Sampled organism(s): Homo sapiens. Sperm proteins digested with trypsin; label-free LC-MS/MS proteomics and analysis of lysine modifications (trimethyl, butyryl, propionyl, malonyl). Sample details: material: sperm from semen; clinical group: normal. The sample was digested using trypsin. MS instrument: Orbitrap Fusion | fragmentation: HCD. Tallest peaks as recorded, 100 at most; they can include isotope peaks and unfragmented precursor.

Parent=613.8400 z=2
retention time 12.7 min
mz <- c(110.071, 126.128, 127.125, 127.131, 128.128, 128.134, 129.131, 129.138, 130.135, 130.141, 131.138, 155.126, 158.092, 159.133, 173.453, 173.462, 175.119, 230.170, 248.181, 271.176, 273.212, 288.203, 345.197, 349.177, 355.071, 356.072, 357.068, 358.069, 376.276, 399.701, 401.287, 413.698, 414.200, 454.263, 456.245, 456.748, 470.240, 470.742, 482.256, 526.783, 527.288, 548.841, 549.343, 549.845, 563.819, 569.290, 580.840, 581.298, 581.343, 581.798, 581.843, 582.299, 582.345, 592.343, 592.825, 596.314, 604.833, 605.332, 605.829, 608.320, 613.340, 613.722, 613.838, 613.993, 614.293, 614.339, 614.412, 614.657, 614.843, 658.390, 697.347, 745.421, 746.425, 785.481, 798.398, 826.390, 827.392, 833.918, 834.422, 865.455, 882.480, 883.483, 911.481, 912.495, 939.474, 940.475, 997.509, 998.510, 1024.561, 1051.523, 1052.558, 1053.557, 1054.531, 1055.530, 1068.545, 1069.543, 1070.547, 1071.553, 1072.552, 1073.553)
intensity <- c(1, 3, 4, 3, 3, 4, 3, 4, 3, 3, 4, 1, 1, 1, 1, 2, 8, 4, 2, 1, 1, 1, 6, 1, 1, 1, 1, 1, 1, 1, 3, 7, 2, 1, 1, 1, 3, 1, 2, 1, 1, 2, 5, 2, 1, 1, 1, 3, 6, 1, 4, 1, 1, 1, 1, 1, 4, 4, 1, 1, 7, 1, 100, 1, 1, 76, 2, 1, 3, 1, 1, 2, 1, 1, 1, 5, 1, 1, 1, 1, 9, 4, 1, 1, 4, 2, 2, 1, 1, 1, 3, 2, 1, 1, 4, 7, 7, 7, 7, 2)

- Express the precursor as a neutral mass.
  1225.665 Da, calculated as (m/z − 1.00728) × 2.

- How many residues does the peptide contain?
  Length: 8 residues.

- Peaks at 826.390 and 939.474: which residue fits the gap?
  The spacing comes out at 113.084. That corresponds to leucine or isoleucine (L/I), residue mass 113.084.

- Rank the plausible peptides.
  #1 [TMT6plex]-DHSQELLR	99%

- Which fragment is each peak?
  110.071: immonium H, 126.128: reporter, 127.125: reporter, 127.131: reporter, 128.128: reporter, 128.134: reporter, 129.131: reporter, 129.138: reporter, 130.135: reporter, 130.141: reporter, 131.138: reporter, 158.092: y1-NH3, 175.119: y1, 230.170: whole tag, 271.176: y2-NH3, 288.203: y2, 345.197: b1, 349.177: b4^2, 401.287: y3, 413.698: b5^2, 414.200: b5^2+i, 454.263: a2, 470.240: b6^2, 470.742: b6^2+i, 482.256: b2, 526.783: b7^2, 527.288: b7^2+i, 569.290: b3, 604.833: precursor-H2O^2, 605.332: precursor-H2O^2+i, 605.829: precursor-H2O^2+2i, 613.838: precursor^2, 614.339: precursor^2+i, 614.843: precursor^2+2i, 658.390: y5, 697.347: b4, 745.421: y6, 746.425: y6+i, 798.398: a5, 826.390: b5, 827.392: b5+i, 865.455: y7-NH3, 882.480: y7, 883.483: y7+i, 911.481: a6, 939.474: b6, 940.475: b6+i, 1024.561: a7, 1052.558: b7, 1053.557: b7+i

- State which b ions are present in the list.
  b1, b2, b3, b4, b5, b6 and b7.

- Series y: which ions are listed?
  y1, y2, y3, y5, y6 and y7.

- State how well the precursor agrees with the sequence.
  Computed m/z 613.8382, giving +3.0 ppm error.

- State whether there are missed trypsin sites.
  None present.